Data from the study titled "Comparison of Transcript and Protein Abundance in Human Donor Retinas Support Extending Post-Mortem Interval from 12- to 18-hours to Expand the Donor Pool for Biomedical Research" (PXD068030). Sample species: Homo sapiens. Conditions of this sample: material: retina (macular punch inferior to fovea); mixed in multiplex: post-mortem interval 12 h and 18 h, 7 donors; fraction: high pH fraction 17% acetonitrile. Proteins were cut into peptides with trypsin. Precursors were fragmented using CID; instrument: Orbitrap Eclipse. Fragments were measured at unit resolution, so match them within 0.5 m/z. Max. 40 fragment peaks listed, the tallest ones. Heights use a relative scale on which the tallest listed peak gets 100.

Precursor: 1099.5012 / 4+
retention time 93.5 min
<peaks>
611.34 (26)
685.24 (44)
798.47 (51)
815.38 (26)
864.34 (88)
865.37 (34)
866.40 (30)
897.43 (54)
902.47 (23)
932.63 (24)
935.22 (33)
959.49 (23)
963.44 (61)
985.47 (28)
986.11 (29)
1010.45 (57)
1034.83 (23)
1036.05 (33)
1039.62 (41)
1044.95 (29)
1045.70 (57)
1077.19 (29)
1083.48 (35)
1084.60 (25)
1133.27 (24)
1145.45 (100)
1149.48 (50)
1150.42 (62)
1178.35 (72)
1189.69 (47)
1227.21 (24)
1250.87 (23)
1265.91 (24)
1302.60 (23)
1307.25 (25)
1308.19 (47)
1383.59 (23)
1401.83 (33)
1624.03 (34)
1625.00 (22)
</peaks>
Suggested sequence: [TMTpro]-TETYDDYK[TMTpro]DETTIDDSIMDADSLWVDTQDDDR 0.90
Formula: C173[13C]14H282N40[15N]4O75S; Intensity explained: 29%; Backbone bonds with an ion: 8 of 31; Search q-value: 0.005; Organism: Homo sapiens; Neutral mass: 4393.976 Da; Residues the ladder does not order: T1-E10, I13-D14, D15-S16, I17-L23, D26-R32
Annotated peaks:
864.34 y7
865.37 y7+i
935.22 b10^2
963.44 y8
985.47 b11^2
1036.05 b12^2
1149.48 y9
1150.42 b14^2
1250.87 b16^2
1624.03 b23^2